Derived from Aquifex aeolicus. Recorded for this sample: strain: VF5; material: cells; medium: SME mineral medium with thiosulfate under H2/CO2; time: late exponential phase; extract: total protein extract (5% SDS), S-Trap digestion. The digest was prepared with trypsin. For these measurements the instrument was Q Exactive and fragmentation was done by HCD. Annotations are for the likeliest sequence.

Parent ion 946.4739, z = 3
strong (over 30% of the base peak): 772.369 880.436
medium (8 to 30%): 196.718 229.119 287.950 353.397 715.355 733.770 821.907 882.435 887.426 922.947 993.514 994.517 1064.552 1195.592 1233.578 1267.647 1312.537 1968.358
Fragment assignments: y_8 (880.436); y_9 (993.514); y_10 (1064.552); y_11 (1195.592); b_9 (994.517); b_13^2 (715.355); b_14^2 (772.369); b_15^2 (821.907); b_16^2 (887.426); b_17^2 (922.947)
Call: DVVHGVHIHGTNYNVMAIPGTVGYMR (prob. 0.90)
Modifications: none | Formula: C125H193N37O35S2 | Theoretical neutral mass: 2836.3901 Da | Share of listed intensity explained: 75% | Cleavages seen: 7 of 25 | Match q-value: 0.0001 | Source protein: Cytochrome c oxidase subunit II (coxB2, O67936) | Location: 29-54